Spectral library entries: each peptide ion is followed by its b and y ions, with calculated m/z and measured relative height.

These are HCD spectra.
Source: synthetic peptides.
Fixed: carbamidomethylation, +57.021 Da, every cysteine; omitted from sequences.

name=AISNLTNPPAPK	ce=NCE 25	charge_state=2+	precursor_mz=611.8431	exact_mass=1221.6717
1038.558   1000 y10
724.399   976 y7
509.308   960 y5
185.128   451 b2
244.166   363 y2
623.351   317 y6
837.483   254 y8
499.287   236 b5
519.783   235 y10(2+)
951.526   232 y9
386.203   164 b4
272.160   114 b3
714.378   103 b7
979.521   81 b10
412.255   75 y4
600.335   47 b6
315.203   33 y3
576.325   33 y11(2+)
476.267   26 y9(2+)
147.113   21 y1
419.245   14 y8(2+)
811.431   12 b8
908.484   6 b9
1076.573   6 b11

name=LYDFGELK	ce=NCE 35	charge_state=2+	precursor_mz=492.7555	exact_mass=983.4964
708.356   1000 y6
593.329   521 y5
871.420   504 y7
260.197   428 y2
147.113   292 y1
446.261   194 y4
277.155   120 b2
392.182   56 b3
389.239   49 y3

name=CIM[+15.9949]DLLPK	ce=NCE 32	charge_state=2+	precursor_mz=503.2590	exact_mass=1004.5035
244.166   1000 y2
732.396   352 y6
536.184   177 b4
274.122   150 b2
147.113   137 y1
649.268   109 b5
357.250   107 y3
585.361   86 y5
762.352   77 b6
470.334   72 y4
421.157   59 b3
845.480   44 y7
423.244   31 y7(2+)
366.702   10 y6(2+)

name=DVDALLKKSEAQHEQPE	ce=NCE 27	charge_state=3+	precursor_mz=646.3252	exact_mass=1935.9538
245.113   1000 y2
846.931   801 b15(2+)
861.936   284 y15(2+)
782.902   135 b14(2+)
215.103   127 b2
330.130   98 b3
401.167   94 b4
718.381   75 b13(2+)
768.904   74 y13(2+)
804.423   63 y14(2+)
514.251   56 b5
712.362   51 y12(2+)
148.060   34 y1
655.820   27 y11(2+)
627.335   27 b6
373.172   21 y3
1054.444   16 y9
639.273   16 y5
883.525   10 b8
591.773   8 y10(2+)
550.303   8 b10(2+)
1182.539   7 y10
767.332   5 y6
502.214   5 y4
967.412   5 y8
1298.695   5 b12
585.822   4 b11(2+)
485.782   3 b9(2+)